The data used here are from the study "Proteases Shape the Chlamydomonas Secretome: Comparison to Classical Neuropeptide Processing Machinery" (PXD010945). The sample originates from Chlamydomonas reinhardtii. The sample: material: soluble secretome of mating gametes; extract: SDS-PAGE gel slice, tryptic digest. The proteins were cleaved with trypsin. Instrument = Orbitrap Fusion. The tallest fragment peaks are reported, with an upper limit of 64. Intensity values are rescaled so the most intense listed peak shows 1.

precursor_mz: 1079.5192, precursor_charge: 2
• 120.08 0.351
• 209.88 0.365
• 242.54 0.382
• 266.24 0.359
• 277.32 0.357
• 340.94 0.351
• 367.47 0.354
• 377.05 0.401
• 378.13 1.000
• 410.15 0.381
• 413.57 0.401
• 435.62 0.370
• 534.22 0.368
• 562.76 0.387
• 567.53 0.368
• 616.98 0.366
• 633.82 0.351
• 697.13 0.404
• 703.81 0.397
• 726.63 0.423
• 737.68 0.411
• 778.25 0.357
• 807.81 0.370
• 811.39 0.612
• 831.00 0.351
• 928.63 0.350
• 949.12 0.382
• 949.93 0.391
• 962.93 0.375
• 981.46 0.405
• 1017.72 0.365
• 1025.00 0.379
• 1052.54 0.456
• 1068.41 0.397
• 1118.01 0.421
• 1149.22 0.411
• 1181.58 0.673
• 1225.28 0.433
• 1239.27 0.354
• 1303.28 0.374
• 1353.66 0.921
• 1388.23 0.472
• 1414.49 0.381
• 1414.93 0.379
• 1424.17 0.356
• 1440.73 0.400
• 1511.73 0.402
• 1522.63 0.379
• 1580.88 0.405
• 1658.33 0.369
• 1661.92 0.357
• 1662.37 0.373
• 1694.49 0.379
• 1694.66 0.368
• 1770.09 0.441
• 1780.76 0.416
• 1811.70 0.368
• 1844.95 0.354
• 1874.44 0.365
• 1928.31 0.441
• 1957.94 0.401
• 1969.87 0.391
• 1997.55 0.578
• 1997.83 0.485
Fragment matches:
ion	m/z
imm(F)	120.08
b3	378.13
b5	534.22
y7	811.39
y9	1052.54
y10	1181.58
y12	1353.66
y14	1511.73
Candidate: FDDVGLSATAEQLGDTYTVR (90%)
Molecular formula: C93H144N24O35
Theoretical neutral mass: 2157.0226 Da
Error: +0.6 ppm
From protein: Uncharacterized protein (CHLRE_07g332300v5, A0A2K3DJX6)
Location: 105-124